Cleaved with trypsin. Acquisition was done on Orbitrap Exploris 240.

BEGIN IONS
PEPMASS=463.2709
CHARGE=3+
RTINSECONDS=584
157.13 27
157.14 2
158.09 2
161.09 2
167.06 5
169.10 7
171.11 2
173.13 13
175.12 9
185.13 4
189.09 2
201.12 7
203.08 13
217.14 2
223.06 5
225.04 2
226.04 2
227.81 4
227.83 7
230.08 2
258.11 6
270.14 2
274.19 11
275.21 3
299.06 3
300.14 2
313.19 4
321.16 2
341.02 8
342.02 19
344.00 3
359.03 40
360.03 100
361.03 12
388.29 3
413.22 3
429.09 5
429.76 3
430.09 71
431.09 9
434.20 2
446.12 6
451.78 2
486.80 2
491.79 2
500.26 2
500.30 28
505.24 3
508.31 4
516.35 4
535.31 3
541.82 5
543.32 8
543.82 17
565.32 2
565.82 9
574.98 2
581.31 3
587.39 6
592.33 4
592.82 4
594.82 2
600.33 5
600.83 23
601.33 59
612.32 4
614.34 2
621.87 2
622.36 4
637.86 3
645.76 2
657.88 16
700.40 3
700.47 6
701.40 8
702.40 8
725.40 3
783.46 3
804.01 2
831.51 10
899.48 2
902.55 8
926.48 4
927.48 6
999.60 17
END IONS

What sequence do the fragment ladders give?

Precursor (3+) at m/z 463.2709: neutral mass 1386.791 Da.

y-ion series, C-terminus onward, starting at 19.018 (water plus a proton):
y2 275.21: +256.19 = tentatively K + K
y3 388.29: +113.08 = L/I
y4 516.35: +128.06 = Q
y5 587.39: +71.04 = A
y6 700.47: +113.08 = L/I
y7 831.51: +131.04 = M
y8 902.55: +71.04 = A
y9 999.60: +97.05 = P
Spacing between the final y ion and MH+: 388.20 = an open gap

These steps get as far as (388.20 Da)PAMLAQL(256.19 Da), leaving the gaps open. Mass does not tell L from I, so L stands for either.

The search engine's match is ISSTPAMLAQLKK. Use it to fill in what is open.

The gap of 388.20 is ISST, calculated 388.196.
The gap of 256.19 is KK, calculated 256.190.
The whole peptide comes to 1386.790 Da, against 1386.791 measured.

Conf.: 99%
Fragment matches: 275.21 -> y_2 | 388.29 -> y_3 | 516.35 -> y_4 | 587.39 -> y_5 | 700.47 -> y_6 | 831.51 -> y_7 | 902.55 -> y_8 | 451.78 -> y_8^2+ | 999.60 -> y_9 | 500.30 -> y_9^2+ | 637.86 -> y_12^2+ | 201.12 -> b_2 | 491.79 -> y_9-17^2+ | 541.82 -> y_10-18^2+ | 270.14 -> b_3-18 | 173.13 -> a_2